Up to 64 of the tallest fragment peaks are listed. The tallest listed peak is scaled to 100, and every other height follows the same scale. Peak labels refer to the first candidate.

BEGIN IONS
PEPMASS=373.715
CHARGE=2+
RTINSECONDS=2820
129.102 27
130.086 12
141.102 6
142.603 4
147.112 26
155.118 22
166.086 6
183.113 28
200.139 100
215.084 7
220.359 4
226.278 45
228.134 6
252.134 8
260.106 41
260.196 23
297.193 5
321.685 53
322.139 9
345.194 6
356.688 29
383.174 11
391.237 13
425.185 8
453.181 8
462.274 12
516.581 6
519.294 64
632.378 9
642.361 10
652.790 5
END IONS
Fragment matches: y1 at 147.112 | y2 at 260.196 | y3 at 391.237 | y4 at 462.274 | y5 at 519.294 | y6 at 632.378 | b2 at 228.134 | y1-H2O at 129.102 | y1-NH3 at 130.086 | a2 at 200.139 | int. GAM at 260.106
Rank 1: NLGAMLK
How sure: firm, 99%
Mods: none | Formula: C32H59N9O9S | Matched intensity: 54% | Cleavages seen: 6 of 6 | Source protein: Large ribosomal subunit protein uL4 C-terminal domain-containing protein (CHLRE_09g397697v5, A8J0I0) | Location: 322-328 | Organism: Chlamydomonas reinhardtii

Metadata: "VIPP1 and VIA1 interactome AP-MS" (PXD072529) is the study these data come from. The study covers Synechocystis sp. PCC 6803 and Chlamydomonas reinhardtii. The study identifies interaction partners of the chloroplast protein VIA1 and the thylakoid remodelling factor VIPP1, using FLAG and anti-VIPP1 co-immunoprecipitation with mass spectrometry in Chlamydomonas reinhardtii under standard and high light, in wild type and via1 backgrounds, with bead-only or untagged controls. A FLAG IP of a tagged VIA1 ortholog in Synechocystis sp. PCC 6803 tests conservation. Digitonin lysis, anti-VIPP1 (Protein A Dynabeads) or anti-FLAG M2 immunoprecipitation, SDS-PAGE, in-gel reduction, alkylation and trypsin digestion; nano-LC C18 with Orbitrap Exploris 480 FAIMS DDA or Orbitrap Astral DIA. Experimental condition: extract: co-immunoprecipitation eluate, in-gel trypsin digest. The proteins underwent trypsin digestion. Fragmentation mode: HCD.